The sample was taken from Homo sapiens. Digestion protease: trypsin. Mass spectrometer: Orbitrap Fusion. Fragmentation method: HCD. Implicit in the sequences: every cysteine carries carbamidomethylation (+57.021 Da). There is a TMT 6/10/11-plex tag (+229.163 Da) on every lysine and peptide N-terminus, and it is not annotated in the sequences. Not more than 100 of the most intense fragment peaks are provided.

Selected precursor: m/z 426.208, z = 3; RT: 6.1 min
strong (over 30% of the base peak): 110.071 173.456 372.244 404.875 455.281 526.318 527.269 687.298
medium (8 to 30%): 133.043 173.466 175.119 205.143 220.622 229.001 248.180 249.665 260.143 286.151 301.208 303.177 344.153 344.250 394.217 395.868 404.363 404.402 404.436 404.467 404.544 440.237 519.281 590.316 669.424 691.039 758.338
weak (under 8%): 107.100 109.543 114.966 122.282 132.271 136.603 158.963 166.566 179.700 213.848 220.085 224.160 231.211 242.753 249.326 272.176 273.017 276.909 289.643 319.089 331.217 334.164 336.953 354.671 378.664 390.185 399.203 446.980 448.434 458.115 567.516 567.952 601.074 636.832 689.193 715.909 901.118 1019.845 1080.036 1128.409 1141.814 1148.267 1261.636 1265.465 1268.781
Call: AAM(ox)ACSHQR
How sure: firm, 99%
PTMs: oxidation on M3
Share of listed intensity explained: 48%
Protein match: Hyaluronidase-3 (HYAL3, O43820)
Protein positions: 352-360
Neutral mass: 1275.602 Da
Peak labels: y(1)+ +R at 175.119; y(2)+ +Q at 303.177; y(3)+ +H at 440.237; y(3)++ at 220.622; y(4)+ +S at 527.269; y(5)+ +C at 687.298; y(5)++ at 344.153; y(6)+ +A at 758.338; b(1)+ +A at 301.208; b(2)+ +A at 372.244; b(3)+ +M(ox) at 519.281; b(4)+ +A at 590.316; y(2)-NH3+ at 286.151; b(3)-CH4SO+ at 455.281; b(4)-CH4SO+ at 526.318; a(2)+ at 344.250; precursor-CH4SO+++ at 404.875; imm H at 110.071; imm C(cam) at 133.043